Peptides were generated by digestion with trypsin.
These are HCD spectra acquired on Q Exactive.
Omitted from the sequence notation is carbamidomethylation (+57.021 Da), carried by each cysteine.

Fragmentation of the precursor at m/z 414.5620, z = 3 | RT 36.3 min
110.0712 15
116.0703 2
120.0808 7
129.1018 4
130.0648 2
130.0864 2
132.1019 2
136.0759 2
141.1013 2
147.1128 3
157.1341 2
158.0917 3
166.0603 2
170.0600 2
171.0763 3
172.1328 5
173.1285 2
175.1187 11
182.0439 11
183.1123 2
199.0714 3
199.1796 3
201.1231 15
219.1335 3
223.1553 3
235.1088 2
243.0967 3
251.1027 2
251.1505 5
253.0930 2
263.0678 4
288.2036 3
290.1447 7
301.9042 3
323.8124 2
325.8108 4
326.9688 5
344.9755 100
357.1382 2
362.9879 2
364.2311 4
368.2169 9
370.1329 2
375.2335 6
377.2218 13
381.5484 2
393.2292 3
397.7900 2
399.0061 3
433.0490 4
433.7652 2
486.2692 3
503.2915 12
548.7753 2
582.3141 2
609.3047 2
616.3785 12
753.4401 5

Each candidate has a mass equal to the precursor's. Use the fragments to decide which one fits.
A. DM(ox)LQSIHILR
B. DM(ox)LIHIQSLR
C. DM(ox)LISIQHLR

B, which is DM(ox)LIHIQSLR.

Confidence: confident, 99%
Marked peaks: imm H 110.0712, y1-NH3 158.0917, y1 175.1187, b2-CH4SO 199.0714, b2 263.0678, y2 288.2036, internal LIH 364.2311, y6-H2O++ 368.2169, y3 375.2335, y6++ 377.2218, prec-CH4SO+++ 393.2292, y7++ 433.7652, y4-NH3 486.2692, y4 503.2915, y5 616.3785, y6 753.4401